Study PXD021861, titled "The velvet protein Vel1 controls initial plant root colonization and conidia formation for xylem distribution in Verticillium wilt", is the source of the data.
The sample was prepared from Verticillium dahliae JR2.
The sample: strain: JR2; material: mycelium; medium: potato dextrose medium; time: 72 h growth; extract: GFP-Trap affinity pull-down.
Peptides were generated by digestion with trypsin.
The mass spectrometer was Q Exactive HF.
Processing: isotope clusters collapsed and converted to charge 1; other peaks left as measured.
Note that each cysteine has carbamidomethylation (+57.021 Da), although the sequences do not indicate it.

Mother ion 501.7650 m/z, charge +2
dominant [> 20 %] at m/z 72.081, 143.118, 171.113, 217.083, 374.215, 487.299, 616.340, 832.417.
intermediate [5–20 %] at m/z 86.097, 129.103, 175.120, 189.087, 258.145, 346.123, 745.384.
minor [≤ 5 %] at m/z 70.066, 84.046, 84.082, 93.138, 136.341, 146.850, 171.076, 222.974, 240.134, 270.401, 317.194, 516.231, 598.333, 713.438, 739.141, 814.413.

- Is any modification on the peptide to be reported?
  No, none to report.

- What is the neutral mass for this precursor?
  In daltons, 1001.515, from (m/z − 1.00728) × 2.

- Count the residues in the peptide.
  10 residues long.

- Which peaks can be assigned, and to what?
  143.12: a2; 832.42: y8; 374.22: y4; 171.11: b2; 616.34: y6; 72.08: immonium V; 487.30: y5; 217.08: int. SE; 189.09: int. SE-CO; 346.12: int. SEE; 175.12: y1; 86.10: immonium L/I; 745.38: y7; 258.15: b3; 240.13: b3-H2O; 317.19: y3; 814.41: y8-H2O; 598.33: y6-H2O; 516.23: b5; 84.05: immonium E-H2O

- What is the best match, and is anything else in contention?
  AVSEEIGAAR (prob. 0.99)